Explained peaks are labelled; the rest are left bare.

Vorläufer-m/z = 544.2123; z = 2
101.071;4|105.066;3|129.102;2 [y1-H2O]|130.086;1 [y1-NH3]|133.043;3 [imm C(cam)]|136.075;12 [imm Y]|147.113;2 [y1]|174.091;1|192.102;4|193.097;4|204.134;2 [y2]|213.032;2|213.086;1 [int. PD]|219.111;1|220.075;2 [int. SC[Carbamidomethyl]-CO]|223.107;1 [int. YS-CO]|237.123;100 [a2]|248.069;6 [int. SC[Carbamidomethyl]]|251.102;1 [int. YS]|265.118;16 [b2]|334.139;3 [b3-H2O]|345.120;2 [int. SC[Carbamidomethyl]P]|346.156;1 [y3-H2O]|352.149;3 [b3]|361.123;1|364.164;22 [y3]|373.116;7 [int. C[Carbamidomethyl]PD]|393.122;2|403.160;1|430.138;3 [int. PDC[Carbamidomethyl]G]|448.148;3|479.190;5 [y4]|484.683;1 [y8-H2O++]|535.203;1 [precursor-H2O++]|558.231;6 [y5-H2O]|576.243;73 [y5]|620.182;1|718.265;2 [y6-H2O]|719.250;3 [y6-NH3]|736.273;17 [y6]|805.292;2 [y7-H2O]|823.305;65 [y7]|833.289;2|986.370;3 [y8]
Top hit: TYSC[Carbamidomethyl]PDC[Carbamidomethyl]GK 99%
Mods: carbamidomethylation on C4 and carbamidomethylation on C7; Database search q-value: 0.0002; Neutral mass: 1086.410 Da; Order not shown by the fragments: none

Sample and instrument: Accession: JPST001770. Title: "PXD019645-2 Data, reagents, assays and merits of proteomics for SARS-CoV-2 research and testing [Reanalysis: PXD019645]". Cleaved with trypsin. MS/MS acquired on Orbitrap Fusion Lumos.